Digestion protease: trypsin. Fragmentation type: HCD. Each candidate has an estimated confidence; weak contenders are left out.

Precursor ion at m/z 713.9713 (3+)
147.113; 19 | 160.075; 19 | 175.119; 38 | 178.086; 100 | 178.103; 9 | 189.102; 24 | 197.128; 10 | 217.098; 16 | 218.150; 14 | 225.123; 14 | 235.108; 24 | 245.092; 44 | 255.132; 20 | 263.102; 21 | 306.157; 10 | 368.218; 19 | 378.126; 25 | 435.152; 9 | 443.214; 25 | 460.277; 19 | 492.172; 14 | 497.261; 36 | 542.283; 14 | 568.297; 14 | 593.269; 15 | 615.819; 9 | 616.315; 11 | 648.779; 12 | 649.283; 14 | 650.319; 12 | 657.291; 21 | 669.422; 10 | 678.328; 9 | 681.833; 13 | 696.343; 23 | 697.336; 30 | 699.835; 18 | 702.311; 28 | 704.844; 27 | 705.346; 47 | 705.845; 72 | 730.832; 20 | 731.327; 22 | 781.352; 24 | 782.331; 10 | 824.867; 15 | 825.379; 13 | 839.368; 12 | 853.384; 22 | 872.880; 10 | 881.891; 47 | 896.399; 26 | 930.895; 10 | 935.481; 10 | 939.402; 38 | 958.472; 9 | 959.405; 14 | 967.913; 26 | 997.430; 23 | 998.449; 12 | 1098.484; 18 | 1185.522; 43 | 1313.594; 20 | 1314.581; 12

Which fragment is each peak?
a1 = 178.086, y16++ = 881.891, b2-H2O = 245.092, y10 = 1185.522, y17++ = 939.402, y1 = 175.119, y5 = 702.311, y18++ = 967.913, y7 = 896.399, y3 = 443.214, b3 = 378.126, a2 = 235.108, y13++ = 781.352, y8 = 997.430, y15++ = 853.384, y12++ M+1 = 731.327, b2 = 263.102, y11++ = 657.291, y11 = 1313.594, y12++ = 730.832, y9 = 1098.484, y10++ = 593.269, y14++ = 824.867, y4 = 542.283, y18-NH3++ = 959.405, y11-NH3++ M+1 = 649.283, b5 = 492.172, y6 = 839.368, y11-NH3++ = 648.779, y17-NH3++ = 930.895, y16-H2O++ = 872.880, y2 = 306.157, b4 = 435.152

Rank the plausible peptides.
(ac)-YGDGGSTFQSTTGHC(cam)VHMR (prob. 0.85)

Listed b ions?
b2, b3, b4 and b5.

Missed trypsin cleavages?
No, none.

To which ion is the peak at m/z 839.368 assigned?
The annotation at m/z 839.368 is y6, which stands for the last 6 residues (HCVHMR), charge 1+.